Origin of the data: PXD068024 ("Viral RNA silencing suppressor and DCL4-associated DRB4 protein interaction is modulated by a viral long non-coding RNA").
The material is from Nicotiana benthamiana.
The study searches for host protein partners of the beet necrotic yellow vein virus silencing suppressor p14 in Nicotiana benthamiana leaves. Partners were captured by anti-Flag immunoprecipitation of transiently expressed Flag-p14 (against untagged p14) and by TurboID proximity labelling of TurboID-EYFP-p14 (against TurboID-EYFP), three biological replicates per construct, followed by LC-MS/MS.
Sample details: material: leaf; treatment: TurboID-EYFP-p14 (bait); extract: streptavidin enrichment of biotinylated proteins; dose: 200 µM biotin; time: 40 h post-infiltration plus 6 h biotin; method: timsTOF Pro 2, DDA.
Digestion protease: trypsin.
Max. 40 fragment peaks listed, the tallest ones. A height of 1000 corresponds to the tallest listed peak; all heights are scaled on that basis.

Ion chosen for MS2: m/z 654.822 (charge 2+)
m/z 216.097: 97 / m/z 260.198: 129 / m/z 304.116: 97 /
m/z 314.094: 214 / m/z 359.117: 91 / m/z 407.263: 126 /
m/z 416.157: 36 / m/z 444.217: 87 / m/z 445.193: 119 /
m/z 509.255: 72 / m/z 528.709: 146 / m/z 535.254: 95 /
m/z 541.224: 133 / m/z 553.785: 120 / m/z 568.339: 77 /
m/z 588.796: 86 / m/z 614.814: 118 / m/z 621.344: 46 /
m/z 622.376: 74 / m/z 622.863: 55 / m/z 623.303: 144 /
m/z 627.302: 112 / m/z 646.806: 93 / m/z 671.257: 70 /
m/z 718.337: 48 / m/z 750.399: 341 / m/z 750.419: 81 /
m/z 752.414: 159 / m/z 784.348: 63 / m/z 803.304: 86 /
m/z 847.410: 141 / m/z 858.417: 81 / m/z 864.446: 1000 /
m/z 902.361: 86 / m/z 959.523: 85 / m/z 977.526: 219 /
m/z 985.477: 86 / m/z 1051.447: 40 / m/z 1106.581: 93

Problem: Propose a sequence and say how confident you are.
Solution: DSELNEDVFIK
Confidence: very strong
Also possible: -

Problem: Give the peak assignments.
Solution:
y2	260.198
a3	304.116
b3-H2O	314.094
internal NED	359.117
y3	407.263
b4	445.193
b5-H2O	541.224
y9²⁺	553.785
y10-NH3²⁺	588.796
b6-NH3	671.257
y6	750.399
b7	803.304
y7-NH3	847.410
y7	864.446
b8	902.361
y8-H2O	959.523
y8	977.526
y9	1106.581